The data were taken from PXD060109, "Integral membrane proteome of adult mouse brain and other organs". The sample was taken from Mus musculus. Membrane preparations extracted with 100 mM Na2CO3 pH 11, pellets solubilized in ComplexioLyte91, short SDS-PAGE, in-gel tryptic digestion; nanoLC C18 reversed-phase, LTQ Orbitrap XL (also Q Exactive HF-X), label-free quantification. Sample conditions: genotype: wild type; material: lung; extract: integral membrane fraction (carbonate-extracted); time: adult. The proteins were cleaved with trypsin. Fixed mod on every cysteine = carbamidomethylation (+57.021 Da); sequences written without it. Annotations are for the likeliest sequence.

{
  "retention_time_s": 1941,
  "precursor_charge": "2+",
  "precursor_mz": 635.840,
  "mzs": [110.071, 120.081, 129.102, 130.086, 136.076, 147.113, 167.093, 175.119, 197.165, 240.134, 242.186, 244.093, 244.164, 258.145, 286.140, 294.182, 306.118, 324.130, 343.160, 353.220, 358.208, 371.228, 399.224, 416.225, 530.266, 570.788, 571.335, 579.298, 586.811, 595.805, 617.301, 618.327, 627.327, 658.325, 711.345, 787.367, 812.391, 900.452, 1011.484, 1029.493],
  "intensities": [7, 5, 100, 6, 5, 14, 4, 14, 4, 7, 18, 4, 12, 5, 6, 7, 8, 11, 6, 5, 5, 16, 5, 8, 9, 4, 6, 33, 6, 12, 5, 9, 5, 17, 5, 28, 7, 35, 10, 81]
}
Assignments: 175.119 y1 +R, 416.225 y4 +GPS, 530.266 y5 +N, 658.325 y6 +Q, 787.367 y7 +E, 900.452 y8 +I, 1029.493 y9 +E, 579.298 y10 2+ +K, 242.186 b2 +LK, 371.228 b3 +E, 1011.484 y9-H2O, 570.788 y10-NH3 2+, 353.220 b3-H2O, 627.327 p-NH3 2+, 240.134 internal KE-H2O, 258.145 internal KE
Hits:
1) LKEIEQNGPSR (prob. 0.99)
Formula: C53H91N17O19 | Matched intensity: 53% | Bond coverage: 8 of 10 | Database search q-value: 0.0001 | Source protein: Transmembrane and coiled-coil domains protein 2 (Tmcc2, Q80W04) | Precursor neutral mass: 1269.665 Da | Order not shown by the fragments: G8-S10